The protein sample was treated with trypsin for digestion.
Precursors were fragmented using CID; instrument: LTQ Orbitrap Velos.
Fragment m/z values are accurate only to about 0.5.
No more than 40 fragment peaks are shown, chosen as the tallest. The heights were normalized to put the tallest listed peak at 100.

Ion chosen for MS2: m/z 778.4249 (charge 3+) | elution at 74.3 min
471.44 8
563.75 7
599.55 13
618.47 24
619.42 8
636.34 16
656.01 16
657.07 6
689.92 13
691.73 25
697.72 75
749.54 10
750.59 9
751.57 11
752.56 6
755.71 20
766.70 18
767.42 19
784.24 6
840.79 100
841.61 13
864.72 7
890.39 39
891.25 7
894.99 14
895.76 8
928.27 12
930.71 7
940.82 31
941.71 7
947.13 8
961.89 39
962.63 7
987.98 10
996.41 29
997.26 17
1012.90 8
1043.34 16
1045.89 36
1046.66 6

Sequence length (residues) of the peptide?
Number of residues: 22.

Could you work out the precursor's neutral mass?
Take the m/z, subtract 1.00728, multiply what remains by 3, and you get 2332.253 Da.

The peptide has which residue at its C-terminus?
R (arginine).

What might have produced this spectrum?
ENPLTVLGQAIANAGPREEVVR (secure, 99%)

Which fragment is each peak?
840.79 y16 2+
697.72 y20 3+
890.39 y17 2+
1045.89 y20 2+
940.82 y18 2+
691.73 y13 2+ or y20-H2O 3+
755.71 y14 2+
767.42 b7
656.01 y12 2+
636.34 b6-H2O
599.55 y11 2+
749.54 b7-H2O
471.44 y8 2+
563.75 y10 2+
784.24 y15 2+